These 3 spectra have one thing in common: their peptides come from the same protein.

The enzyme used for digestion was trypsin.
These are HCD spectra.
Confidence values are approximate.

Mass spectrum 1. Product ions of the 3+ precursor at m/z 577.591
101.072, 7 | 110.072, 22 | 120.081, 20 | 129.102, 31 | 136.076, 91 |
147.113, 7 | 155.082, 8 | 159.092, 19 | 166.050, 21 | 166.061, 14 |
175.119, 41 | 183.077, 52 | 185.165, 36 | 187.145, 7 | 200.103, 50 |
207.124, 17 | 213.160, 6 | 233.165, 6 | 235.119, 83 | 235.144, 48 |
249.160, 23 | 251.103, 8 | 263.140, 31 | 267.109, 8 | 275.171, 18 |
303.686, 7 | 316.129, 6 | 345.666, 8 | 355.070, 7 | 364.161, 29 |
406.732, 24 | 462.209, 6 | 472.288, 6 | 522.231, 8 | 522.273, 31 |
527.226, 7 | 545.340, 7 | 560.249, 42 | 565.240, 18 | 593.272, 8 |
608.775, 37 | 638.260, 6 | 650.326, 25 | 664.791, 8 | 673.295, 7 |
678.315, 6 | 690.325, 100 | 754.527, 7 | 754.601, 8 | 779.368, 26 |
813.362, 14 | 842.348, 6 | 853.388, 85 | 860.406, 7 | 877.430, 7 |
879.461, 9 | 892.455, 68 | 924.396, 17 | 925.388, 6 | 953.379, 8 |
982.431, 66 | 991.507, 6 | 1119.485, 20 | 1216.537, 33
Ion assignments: 175.119 y1+, 522.231 y4+, 593.272 y5+, 690.325 y6+, 345.666 y6++, 853.388 y7+, 982.431 y8+, 1119.485 y9+, 560.249 y9++, 1216.537 y10+, 608.775 y10++, 673.295 y11++, 200.103 b2+, 183.077 b2-NH3+, 207.124 internal-PH-CO, 235.119 internal-PH, 267.109 internal-HE, 316.129 internal-WE, 364.161 internal-EPH, 527.226 internal-PHEY, 101.072 Q immonium, 110.072 H immonium, 136.076 Y immonium, 159.092 W immonium
Candidate: AQWEPHEYPASMER
Match confidence: firm, 99%

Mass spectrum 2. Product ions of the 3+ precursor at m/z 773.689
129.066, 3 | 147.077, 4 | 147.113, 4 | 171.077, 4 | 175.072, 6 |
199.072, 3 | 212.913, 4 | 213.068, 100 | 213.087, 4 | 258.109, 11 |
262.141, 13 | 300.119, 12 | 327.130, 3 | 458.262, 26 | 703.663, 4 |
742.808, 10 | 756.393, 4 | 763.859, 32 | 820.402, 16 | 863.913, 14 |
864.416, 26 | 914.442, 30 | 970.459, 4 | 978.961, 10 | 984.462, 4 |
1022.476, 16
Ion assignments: 147.113 y1+, 262.141 y2+, 458.262 y4+, 984.462 y10+, 763.859 y15++, 820.402 y16++, 863.913 y17++, 914.442 y18++, 978.961 y19++, 1022.476 y20++, 175.072 b2+, 258.109 b3-H2O+, 147.077 a2+, 129.066 internal-GA, 213.087 internal-PD, 864.416 y17++ 13C
Candidate: SSTSETSLGEERAPDEGGAPVDK
Match confidence: firm, 99%

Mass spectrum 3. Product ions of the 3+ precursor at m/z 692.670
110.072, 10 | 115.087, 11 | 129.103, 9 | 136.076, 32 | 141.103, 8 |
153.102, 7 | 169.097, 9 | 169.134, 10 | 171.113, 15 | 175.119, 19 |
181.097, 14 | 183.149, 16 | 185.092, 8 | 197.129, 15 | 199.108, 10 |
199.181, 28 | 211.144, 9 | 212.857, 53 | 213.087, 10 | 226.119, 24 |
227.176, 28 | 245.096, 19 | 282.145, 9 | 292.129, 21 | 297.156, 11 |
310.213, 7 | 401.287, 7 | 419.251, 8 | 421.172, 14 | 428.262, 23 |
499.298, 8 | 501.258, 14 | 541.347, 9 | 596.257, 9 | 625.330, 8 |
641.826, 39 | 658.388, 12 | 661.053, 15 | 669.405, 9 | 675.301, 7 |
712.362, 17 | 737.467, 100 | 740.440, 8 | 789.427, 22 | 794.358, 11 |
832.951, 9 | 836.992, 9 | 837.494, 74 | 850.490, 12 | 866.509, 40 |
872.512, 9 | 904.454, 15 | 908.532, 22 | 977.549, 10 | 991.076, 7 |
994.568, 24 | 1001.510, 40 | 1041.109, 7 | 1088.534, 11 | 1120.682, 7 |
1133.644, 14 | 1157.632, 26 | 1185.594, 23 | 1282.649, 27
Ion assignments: 175.119 y1+, 401.287 y3+, 658.388 y5+, 789.427 y6+, 904.454 y7+, 1001.510 y8+, 501.258 y8++, 1088.534 y9+, 1185.594 y10+, 1282.649 y11+, 641.826 y11++, 199.108 b2+, 794.358 b8+, 181.097 b2-H2O+, 171.113 a2+, 226.119 internal-PAG, 282.145 internal-SPP, 110.072 H immonium
Candidate: TPAGGWHSPPSPDMQELLR
Match confidence: firm, 99%

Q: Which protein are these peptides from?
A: WD repeat-containing protein 81 (WDR81, Q562E7, Homo sapiens).